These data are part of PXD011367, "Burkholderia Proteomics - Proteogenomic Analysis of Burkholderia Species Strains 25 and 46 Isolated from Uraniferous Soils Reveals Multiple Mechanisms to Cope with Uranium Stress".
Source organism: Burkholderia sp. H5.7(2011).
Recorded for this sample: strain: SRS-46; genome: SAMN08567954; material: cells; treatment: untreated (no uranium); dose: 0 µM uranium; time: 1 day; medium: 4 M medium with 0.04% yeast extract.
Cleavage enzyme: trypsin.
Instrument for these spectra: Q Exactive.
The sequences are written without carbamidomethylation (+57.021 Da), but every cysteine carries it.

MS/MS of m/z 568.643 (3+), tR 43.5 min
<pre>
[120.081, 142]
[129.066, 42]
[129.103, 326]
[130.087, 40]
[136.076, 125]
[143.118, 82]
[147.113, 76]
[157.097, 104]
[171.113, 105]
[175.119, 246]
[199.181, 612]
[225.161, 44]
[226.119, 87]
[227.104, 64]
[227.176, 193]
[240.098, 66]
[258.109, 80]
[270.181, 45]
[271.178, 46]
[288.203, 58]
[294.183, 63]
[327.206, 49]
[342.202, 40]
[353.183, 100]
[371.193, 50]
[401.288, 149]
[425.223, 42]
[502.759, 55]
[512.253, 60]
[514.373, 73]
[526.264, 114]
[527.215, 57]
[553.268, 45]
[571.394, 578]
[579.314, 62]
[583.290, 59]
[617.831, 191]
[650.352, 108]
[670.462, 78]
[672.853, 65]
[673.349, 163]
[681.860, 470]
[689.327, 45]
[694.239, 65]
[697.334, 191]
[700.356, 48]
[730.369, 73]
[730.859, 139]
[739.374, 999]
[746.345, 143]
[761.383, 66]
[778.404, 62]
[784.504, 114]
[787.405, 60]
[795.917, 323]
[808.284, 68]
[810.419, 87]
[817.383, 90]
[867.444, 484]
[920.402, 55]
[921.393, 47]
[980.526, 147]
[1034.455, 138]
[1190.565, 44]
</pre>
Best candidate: LLDQGQAGDNVGILLR + a sodium ion in place of a proton (+21.982 Da) (site open) (probable)
Precursor neutral mass: 1702.907 Da
Fragment annotation: y1 = 175.119, y2 = 288.203, y3 = 401.288, y4 = 514.373, y5 = 571.394, y6 = 670.462, y7 = 784.504, y12^2+ = 617.831, y13^2+ = 681.860, y14^2+ = 739.374, y15^2+ = 795.917, b2 = 227.176, b3 = 342.202, b9 = 920.402, b10 = 1034.455, y2-NH3 = 271.178, y13-H2O^2+ = 672.853, y13-NH3^2+ = 673.349, y14-H2O^2+ = 730.369, y14-NH3^2+ = 730.859, y15-NH3^2+ = 787.405, a2 = 199.181, internal-AG = 129.066, internal-VG-CO = 129.103, internal-GI-CO = 143.118, internal-VG = 157.097, internal-GI = 171.113, internal-VGI = 270.181